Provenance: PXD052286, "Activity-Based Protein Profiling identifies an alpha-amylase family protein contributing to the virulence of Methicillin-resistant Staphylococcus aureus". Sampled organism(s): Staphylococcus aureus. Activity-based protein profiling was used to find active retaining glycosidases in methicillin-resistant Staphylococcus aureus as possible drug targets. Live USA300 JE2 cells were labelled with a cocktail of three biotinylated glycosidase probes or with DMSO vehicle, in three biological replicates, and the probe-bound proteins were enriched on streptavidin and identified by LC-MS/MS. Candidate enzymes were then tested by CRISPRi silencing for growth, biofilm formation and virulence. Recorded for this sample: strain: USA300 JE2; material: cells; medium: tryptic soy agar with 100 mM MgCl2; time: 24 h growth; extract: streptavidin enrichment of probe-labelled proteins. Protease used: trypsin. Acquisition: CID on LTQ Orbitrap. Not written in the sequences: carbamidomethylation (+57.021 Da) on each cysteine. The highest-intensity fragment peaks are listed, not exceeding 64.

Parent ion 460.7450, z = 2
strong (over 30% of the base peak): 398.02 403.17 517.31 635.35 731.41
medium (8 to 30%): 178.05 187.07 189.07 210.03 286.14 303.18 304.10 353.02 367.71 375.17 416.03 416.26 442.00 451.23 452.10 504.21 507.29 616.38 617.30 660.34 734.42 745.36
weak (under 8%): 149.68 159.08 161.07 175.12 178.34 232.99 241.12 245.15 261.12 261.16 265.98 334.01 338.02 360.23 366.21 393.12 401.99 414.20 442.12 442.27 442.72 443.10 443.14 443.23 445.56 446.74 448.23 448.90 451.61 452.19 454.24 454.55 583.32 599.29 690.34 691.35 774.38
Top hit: DAVQFVNK (confident)
PTMs: none | Calculated monoisotopic mass: 919.4763 Da | Precursor error: -1.0 ppm | Share of listed intensity explained: 16% | Cleavages seen: 6 of 7 | Observed mass: 919.475 Da | Order taken from the database: D1-A2
Marked peaks: 261.16 y2 +NK, 360.23 y3 +V, 507.29 y4 +F, 635.35 y5 +Q, 734.42 y6 +V, 367.71 y6^2, 187.07 b2 +DA, 286.14 b3 +V, 414.20 b4 +Q, 660.34 b6 +FV, 774.38 b7 +N, 159.08 a2